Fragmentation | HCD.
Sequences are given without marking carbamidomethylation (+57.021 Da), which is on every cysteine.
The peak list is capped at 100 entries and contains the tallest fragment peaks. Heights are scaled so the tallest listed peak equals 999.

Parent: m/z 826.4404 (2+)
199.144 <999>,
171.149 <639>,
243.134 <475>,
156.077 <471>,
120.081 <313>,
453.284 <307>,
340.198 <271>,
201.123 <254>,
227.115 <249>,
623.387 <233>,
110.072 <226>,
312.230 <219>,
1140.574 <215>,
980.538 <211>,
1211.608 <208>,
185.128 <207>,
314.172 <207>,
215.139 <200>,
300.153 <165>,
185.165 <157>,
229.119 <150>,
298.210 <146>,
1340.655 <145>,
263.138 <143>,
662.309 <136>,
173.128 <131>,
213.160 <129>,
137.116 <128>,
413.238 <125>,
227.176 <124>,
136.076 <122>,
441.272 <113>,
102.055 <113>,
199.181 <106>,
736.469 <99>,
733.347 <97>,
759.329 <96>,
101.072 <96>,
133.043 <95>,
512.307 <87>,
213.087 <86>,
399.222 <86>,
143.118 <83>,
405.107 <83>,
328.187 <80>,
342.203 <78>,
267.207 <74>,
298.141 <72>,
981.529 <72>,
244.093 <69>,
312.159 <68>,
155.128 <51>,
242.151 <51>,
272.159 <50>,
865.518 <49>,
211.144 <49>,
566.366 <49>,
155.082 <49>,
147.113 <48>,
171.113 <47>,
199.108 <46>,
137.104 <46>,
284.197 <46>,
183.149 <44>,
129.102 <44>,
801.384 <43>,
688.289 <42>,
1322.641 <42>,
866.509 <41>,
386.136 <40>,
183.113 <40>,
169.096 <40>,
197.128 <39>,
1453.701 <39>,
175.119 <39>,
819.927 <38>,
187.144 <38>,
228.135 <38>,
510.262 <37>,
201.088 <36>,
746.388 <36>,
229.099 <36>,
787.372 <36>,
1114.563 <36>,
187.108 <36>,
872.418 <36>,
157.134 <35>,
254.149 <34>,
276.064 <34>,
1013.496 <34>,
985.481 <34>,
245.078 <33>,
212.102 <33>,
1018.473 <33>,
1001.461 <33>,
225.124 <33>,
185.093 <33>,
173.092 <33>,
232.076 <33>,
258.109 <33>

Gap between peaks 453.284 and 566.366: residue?
The interval measures 113.082 and matches leucine or isoleucine (L/I), residue mass 113.084.

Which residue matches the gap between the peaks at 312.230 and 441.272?
Difference 129.042, in line with glutamate (E) (residue mass 129.043).

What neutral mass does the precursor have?
1650.866 Da, found by subtracting 1.00728 from the m/z and multiplying the difference by 2.

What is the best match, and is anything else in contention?
1) VVIEACDELGIILAH (0.99)

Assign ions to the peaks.
199.14 (b2); 171.15 (a2); 243.13 (IE internal); 156.08 (y1); 453.28 (y4); 340.20 (y3); 227.12 (y2); 623.39 (y6); 110.07 (imm(H)); 312.23 (b3); 1140.57 (y10); 980.54 (y9); 1211.61 (y11); 185.13 (LA internal); 314.17 (IEA internal); 215.14 (IE-CO internal); 300.15 (ELG internal); 185.17 (VI-CO internal); 298.21 (ILA internal); 1340.66 (y12); 213.16 (VI internal); 413.24 (VIEA internal); 227.18 (II internal); 441.27 (b4); 102.06 (imm(E)); 199.18 (II-CO internal); 736.47 (y7); 133.04 (imm(C(cam))); 512.31 (b5); 143.12 (LG-CO internal); 405.11 (CDE internal); 342.20 (VIE internal); 865.52 (y8); 566.37 (y5); 171.11 (LG internal); 284.20 (LGI internal); 1322.64 (y12-H2O); 201.09 (EA internal); 787.37 (b7); 157.13 (LA-CO internal); 276.06 (CD internal); 245.08 (DE internal); 225.12 (IE-H2O internal); 173.09 (EA-CO internal); 232.08 (AC internal)

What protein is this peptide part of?
Bifunctional purine biosynthesis protein ATIC (ATIC, P31939), residues 570 to 584.

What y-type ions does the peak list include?
y1, y2, y3, y4, y5, y6, y7, y8, y9, y10, y11 and y12.

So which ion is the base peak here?
m/z 199.144 is assigned as b2, that is, the first 2 residues (VV), charge 1+.